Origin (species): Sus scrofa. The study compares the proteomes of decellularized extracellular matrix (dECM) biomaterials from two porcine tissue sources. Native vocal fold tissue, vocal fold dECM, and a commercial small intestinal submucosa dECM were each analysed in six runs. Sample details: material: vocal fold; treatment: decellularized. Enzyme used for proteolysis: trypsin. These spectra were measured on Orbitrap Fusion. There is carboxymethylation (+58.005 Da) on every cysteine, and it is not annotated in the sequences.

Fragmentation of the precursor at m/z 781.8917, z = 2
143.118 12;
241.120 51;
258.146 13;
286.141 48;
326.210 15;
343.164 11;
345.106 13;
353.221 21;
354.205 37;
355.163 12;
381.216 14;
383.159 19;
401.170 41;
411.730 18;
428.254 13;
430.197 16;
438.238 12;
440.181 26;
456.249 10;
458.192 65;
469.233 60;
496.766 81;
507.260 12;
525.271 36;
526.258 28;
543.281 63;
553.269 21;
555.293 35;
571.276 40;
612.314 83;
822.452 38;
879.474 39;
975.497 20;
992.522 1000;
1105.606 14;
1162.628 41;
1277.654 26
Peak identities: nothing assigned
Leading candidate: unidentified